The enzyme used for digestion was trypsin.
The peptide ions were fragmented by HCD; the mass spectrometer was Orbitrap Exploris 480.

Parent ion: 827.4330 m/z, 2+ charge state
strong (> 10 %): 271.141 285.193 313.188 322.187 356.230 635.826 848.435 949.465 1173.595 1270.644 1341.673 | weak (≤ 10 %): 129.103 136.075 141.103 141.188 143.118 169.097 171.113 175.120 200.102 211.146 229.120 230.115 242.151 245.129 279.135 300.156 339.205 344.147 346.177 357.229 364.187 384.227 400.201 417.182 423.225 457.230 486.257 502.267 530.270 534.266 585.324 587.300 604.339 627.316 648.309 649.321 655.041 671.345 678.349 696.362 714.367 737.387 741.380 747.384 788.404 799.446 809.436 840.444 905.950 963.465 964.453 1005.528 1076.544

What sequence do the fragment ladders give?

For the precursor at m/z 827.4330 in charge state 2+, the neutral mass is 1652.851 Da.

y ladder, starting at 19.018 for water plus a proton, read from the C-terminus:
y1 175.120: +156.102 = R
y2 322.187: +147.067 = F
y4 534.266: +212.079 = a gap that could be D + P
y5 648.309: +114.043 = N
y6 747.384: +99.075 = V
y7 848.435: +101.051 = T
y8 963.465: +115.030 = D
y9 1076.544: +113.079 = L/I
y10 1173.595: +97.051 = P
y11 1270.644: +97.049 = P
y12 1341.673: +71.029 = A
The last y ion falls 312.19 short of MH+, which corresponds to a gap consistent with R + R

Beginning at a proton (1.007), read the b ions from the N-terminus:
b(n) 200.102: +199.095 = a gap that could be A + Q
b(n) 313.188: +113.086 = L/I
b(n) 384.227: +71.039 = A

What the steps support is <gap 199.095>LAPPLDTVN<gap 212.079>FR; they leave the rest open. L stands for leucine or isoleucine, which have the same mass.

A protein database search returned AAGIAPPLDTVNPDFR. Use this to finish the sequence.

AAG accounts for the 199.095 gap (calc. 199.096).
PD accounts for the 212.079 gap (calc. 212.080).
The whole peptide comes to 1652.852 Da, against 1652.851 measured.

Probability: 99%
Assigned peaks: y11^2+ (635.826) | y11 (1270.644) | y2 (322.187) | b4 (313.188) | y10 (1173.595) | a4 (285.193) | y12 (1341.673) | a5 (356.230) | y7 (848.435) | b3 (200.102) | y8 (963.465) | b5 (384.227) | internal GIAP (339.205) | y10^2+ (587.300) | internal GI-CO (143.118) | y4 (534.266) | internal AGI (242.151) | internal AP-CO (141.103) | y12^2+ (671.345) | y5 (648.309) | y9 (1076.544) | internal PPLD (423.225) | internal LD (229.120) | internal PL (211.146) | internal GI (171.113) | y6 (747.384) | y1 (175.120) | internal AP (169.097) | y11-NH3^2+ (627.316)